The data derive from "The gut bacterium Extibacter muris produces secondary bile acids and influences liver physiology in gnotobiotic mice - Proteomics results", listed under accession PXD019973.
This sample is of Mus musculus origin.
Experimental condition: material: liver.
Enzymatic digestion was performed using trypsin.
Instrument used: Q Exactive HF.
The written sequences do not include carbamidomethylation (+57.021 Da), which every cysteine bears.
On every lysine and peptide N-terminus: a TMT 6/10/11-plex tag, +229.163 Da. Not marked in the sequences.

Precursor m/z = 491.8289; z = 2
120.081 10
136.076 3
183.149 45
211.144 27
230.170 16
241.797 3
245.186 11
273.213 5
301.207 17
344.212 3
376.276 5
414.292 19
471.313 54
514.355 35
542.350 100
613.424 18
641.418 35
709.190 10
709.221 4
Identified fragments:
245.186: y2 +LI
301.207: b1 +A
414.292: b2 +I
471.313: b3 +G
542.350: b4 +A
641.418: b5 +V
273.213: a1
514.355: a4
613.424: a5
183.149: int PL-CO
211.144: int PL
230.170: intact tag
Peptide: AIGAVPLI (confidence 99%)
Modified residues: only the fixed ones
Molecular formula: C44[13C]4H84N9[15N]O11
Calculated monoisotopic mass: 981.6426 Da
Precursor mass error: +0.7 ppm
Explained intensity: 91%
Backbone bonds with an ion: 6 of 7
Order not fixed by the main ion series: none